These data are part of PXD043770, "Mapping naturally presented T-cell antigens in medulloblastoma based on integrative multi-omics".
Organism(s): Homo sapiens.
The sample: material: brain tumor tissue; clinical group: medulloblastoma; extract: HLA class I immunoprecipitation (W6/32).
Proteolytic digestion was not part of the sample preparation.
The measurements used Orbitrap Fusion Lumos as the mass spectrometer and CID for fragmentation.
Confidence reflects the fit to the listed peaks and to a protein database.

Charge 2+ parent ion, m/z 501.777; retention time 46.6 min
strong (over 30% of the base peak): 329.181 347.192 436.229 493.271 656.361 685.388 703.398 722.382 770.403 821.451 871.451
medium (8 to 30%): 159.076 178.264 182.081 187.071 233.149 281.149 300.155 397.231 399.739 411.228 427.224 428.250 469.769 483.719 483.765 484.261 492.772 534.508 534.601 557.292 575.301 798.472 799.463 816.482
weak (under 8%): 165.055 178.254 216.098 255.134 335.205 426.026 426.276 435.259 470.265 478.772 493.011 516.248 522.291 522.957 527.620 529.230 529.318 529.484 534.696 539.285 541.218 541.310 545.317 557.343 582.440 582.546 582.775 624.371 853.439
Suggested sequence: DALKEVNTL
Match probability: 98%
Mods: none | Formula: C43H75N11O16 | Calculated mass: 1001.5393 Da | Bonds covered: 7 of 8 | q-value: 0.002 | From protein: Syntaxin-binding protein 4 (STXBP4, Q6ZWJ1) | Residues: 306-314 | Measured neutral mass: 1001.539 Da | Stretches of unproven order: D1-A2
Peak identities: [(159.076, "a2"), (187.071, "b2"), (216.098, "int(NT)"), (233.149, "y2"), (300.155, "b3"), (329.181, "y3-H2O"), (347.192, "y3"), (399.739, "y7-H2O++"), (427.224, "b8-H2O++"), (428.250, "b4"), (435.259, "y8-H2O++"), (436.229, "b8++"), (492.772, "precursor-H2O++"), (539.285, "b5-H2O"), (557.292, "b5"), (575.301, "y5"), (656.361, "b6"), (685.388, "y6-H2O"), (703.398, "y6"), (770.403, "b7"), (798.472, "y7-H2O"), (816.482, "y7"), (853.439, "b8-H2O"), (871.451, "b8")]